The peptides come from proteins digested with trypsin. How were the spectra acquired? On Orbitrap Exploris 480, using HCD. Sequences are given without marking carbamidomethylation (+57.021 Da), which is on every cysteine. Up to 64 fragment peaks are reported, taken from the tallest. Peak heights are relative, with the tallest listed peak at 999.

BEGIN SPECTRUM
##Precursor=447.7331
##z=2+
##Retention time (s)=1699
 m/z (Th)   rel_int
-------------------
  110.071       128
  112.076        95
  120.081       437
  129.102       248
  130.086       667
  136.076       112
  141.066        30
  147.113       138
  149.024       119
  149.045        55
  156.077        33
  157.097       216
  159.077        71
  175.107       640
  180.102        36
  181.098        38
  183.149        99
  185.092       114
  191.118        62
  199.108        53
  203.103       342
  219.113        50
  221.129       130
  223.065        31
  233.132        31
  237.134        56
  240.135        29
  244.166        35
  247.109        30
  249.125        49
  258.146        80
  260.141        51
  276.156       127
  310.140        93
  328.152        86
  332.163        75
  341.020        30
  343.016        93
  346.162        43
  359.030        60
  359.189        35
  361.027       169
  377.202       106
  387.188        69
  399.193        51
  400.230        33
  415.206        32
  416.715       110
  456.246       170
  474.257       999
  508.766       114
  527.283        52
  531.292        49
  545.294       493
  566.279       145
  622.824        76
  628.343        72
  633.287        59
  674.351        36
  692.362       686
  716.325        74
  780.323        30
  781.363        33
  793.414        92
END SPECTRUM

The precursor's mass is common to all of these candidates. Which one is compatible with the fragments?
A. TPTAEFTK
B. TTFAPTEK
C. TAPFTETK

It's B: TTFAPTEK. Matches among the b and y ions: 3 for A, 8 for B and 3 for C.

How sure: 0.99
Assignments:
120.081,imm. F
129.102,y(1)-H2O
130.086,y(1)-NH3
147.113,y(1)
175.107,a(2)
181.098,int(PT-H2O)
185.092,b(2)-H2O
191.118,int(FA-CO)
199.108,int(PT)
203.103,b(2)
219.113,int(FA)
221.129,int(TF-CO)
249.125,int(TF)
258.146,y(2)-H2O
276.156,y(2)
310.140,int(PTE-H2O)
328.152,int(PTE)
332.163,b(3)-H2O
359.189,y(3)-H2O
377.202,y(3)
456.246,y(4)-H2O
474.257,y(4)
527.283,y(5)-H2O
545.294,y(5)
674.351,y(6)-H2O
692.362,y(6)
793.414,y(7)